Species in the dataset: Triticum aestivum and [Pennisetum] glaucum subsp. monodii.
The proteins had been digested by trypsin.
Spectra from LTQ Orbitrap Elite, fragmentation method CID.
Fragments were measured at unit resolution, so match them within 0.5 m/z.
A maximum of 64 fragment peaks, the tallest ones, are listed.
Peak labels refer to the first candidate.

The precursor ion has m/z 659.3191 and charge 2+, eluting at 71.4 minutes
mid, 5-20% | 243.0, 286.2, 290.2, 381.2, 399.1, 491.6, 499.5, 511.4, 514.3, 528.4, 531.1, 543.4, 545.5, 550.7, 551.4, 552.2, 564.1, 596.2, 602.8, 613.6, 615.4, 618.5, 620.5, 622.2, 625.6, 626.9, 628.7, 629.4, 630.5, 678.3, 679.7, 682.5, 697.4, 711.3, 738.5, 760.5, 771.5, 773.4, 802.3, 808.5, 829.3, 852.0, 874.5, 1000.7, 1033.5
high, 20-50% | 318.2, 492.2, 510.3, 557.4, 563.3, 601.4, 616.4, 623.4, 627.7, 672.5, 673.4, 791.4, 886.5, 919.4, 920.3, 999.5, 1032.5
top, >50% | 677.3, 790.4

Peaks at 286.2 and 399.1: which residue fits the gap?
Gap of 112.9 observed, consistent with residue mass 113.1 for leucine or isoleucine (L/I).

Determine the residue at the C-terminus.
R, that is, arginine.

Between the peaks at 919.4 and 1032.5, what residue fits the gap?
The match is leucine or isoleucine (L/I): gap 113.1, residue mass 113.1.

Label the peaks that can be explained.
y7: 790.4
y6: 677.3
y8: 919.4
y5: 563.3
b5-18: 510.3
y9: 1032.5
y7 iso1: 791.4
y4: 492.2
y8 iso1: 920.3
b6-18: 623.4
y6 iso1: 678.3
y2: 290.2
y5 iso1: 564.1
b5-18 iso1: 511.4
y9 iso1: 1033.5
b5: 528.4
b4-18: 381.2
b4: 399.1
b8-18: 808.5
b3: 286.2

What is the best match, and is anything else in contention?
1. EGVLELNASDDR: 99%

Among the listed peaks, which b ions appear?
b3, b4 and b5.

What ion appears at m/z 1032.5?
Assignment for m/z 1032.5: y9, i.e. the last 9 residues (LELNASDDR), charge 1+.

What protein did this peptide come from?
AAA+ ATPase domain-containing protein (CFC21_018353, A0A9R1E3Q6, Triticum aestivum), residues 112 to 123; the same sequence is also encoded elsewhere (other genes: 3).